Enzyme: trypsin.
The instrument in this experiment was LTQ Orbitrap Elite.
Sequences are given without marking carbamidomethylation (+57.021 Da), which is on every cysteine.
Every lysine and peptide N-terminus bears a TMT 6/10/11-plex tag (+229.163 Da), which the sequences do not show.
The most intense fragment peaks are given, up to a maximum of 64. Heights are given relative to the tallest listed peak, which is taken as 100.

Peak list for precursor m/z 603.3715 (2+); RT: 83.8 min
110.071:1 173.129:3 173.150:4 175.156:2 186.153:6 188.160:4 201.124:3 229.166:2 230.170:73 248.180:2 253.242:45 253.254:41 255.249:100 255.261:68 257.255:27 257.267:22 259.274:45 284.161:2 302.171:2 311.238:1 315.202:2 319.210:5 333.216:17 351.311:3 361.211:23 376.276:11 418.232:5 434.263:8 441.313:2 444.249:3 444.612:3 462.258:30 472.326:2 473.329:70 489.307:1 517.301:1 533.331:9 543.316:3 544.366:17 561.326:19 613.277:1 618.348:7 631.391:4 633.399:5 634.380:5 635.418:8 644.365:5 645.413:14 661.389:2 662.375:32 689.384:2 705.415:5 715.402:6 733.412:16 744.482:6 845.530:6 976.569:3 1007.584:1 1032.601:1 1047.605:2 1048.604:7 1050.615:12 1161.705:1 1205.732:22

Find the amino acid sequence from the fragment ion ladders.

Neutral precursor mass: 1204.728 Da, from m/z 603.3715 at charge 2+.

The y ladder begins at 19.018 (water plus a proton) and is read from the C-terminus:
y1 376.276: +357.258 = K(+229.16)
y2 473.329: +97.053 = P
y3 544.366: +71.037 = A
y4 645.413: +101.047 = T
y5 744.482: +99.069 = V
y6 845.530: +101.048 = T
Gap between the last y ion and the whole peptide (MH+): 360.21 = M with the terminal +229.16

b series, read from the N-terminus, beginning at a proton (1.007):
b1 361.211: +360.204 = M with the terminal +229.16
b2 462.258: +101.047 = T
b3 561.326: +99.068 = V
b4 662.375: +101.049 = T
b5 733.412: +71.037 = A
From the final b ion to the whole peptide (MH+ minus water): 454.31 = a mass that would fit K(+229.16) + P

We match the spectrum to MTVTAPK, calculated mass 1204.726 Da.

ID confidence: 0.99
What each peak is:
230.170 whole tag
284.161 int. TVT-H2O
302.171 int. TVT
333.216 a1
361.211 b1
376.276 y1
434.263 a2
444.249 b2-H2O
462.258 b2
473.329 y2
533.331 a3
543.316 b3-H2O
544.366 y3
561.326 b3
634.380 a4
644.365 b4-H2O
645.413 y4
662.375 b4
705.415 a5
715.402 b5-H2O
733.412 b5
744.482 y5
845.530 y6
1205.732 precursor